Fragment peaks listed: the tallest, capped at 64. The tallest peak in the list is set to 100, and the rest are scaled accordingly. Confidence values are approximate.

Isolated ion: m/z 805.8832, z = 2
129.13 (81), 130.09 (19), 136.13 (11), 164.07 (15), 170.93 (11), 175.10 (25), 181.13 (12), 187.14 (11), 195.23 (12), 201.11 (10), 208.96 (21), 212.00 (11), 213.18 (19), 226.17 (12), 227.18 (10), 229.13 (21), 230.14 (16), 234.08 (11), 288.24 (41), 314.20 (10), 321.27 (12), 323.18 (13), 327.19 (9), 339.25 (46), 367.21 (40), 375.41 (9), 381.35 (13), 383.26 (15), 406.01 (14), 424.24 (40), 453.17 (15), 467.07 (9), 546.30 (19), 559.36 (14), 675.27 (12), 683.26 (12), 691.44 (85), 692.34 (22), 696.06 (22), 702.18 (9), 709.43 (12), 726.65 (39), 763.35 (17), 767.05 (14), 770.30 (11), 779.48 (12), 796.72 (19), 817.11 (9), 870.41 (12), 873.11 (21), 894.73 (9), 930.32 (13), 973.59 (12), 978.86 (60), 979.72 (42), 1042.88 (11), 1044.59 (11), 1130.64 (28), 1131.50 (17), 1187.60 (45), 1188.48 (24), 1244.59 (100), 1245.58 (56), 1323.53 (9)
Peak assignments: 175.10 (y(1) +R), 288.24 (y(2) +L), 546.30 (y(4) +EE), 1130.64 (y(9)), 1187.60 (y(10) +G), 1244.59 (y(11) +G), 691.44 (y(12) 2+ +H), 726.65 (y(13) 2+ +A), 770.30 (y(14) 2+ +S), 230.14 (b(3) +ASA), 367.21 (b(4) +H), 424.24 (b(5) +G), 1323.53 (b(13)), 339.25 (a(4)), 453.17 (a(6) or y(7) 2+), 1131.50 (y(9) 13C), 1188.48 (y(10) 13C), 1245.58 (y(11) 13C)
Assignment: ASAHGGPENMIEELR
Reliability: 99%
Theoretical neutral mass: 1609.7519 Da
Cleavages seen: 9 of 14
Organism: Mycolicibacterium smegmatis
Observed mass: 1609.752 Da
Order not fixed by the main ion series: P7-I11

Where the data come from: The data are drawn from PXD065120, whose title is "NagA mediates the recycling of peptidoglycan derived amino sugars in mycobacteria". The sample was sourced from Mycolicibacterium smegmatis. The sample: material: whole cells; medium: Middlebrook 7H9; time: mid-exponential phase (OD600 0.8); genotype: wild type. The digest was prepared with trypsin. For these measurements the instrument was Orbitrap Fusion. Fragment m/z values are accurate only to about 0.5.